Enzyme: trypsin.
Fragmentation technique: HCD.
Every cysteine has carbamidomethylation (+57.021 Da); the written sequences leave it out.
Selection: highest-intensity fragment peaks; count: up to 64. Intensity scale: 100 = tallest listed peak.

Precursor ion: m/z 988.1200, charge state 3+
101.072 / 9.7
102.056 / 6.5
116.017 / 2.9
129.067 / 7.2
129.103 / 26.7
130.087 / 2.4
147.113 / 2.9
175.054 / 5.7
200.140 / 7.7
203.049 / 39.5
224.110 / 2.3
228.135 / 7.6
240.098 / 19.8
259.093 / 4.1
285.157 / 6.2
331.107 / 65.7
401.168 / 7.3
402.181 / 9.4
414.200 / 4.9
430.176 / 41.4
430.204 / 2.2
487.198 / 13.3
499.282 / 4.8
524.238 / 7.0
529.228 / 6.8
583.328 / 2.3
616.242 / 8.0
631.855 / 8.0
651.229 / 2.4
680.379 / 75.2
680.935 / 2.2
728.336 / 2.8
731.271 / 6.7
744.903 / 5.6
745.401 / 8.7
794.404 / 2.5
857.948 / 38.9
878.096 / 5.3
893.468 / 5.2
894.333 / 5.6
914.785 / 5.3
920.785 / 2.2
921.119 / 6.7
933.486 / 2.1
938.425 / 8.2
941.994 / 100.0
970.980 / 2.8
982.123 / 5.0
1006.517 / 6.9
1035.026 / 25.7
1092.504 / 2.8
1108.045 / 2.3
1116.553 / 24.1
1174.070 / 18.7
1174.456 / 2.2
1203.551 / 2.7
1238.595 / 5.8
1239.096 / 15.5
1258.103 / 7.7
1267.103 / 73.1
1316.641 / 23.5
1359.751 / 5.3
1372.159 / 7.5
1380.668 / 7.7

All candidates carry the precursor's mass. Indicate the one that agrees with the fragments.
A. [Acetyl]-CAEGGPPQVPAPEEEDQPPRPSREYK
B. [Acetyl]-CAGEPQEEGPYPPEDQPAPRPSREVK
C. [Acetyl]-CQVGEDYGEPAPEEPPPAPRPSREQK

C - [Acetyl]-CQVGEDYGEPAPEEPPPAPRPSREQK. Matches among the b and y ions: 5 for A, 6 for B and 25 for C.

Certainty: highly likely
Peak labels: y1 at 147.113, y8^2 at 499.282, y10^2 at 583.328, y11^2 at 631.855, y12 at 1359.751, y12^2 at 680.379, y13^2 at 744.903, y15^2 at 857.948, y16^2 at 893.468, y17^2 at 941.994, y18^2 at 1006.517, y19^2 at 1035.026, y20^2 at 1116.553, y21^2 at 1174.070, y22^2 at 1238.595, y23^2 at 1267.103, y24^2 at 1316.641, y24^3 at 878.096, y25^2 at 1380.668, y25^3 at 920.785, b1 at 203.049, b2 at 331.107, b3 at 430.176, b4 at 487.198, b5 at 616.242, b6 at 731.271, b7 at 894.333, y1-18 at 129.103, y1-17 at 130.087, y17-17^2 at 933.486, y20-17^2 at 1108.045, y23-18^2 at 1258.103, y25-17^2 at 1372.159, a1 at 175.054, a3 at 402.181, precursor-18^3 at 982.123, int QV-28 at 200.140, int QV at 228.135, int EE at 259.093, int QVG at 285.157, int VGED at 401.168, int QVGE at 414.200, int PAPEE at 524.238, imm(Q) at 101.072, imm(E) at 102.056, y13^2 13C at 745.401, y25^3 13C at 921.119, y22^2 13C at 1239.096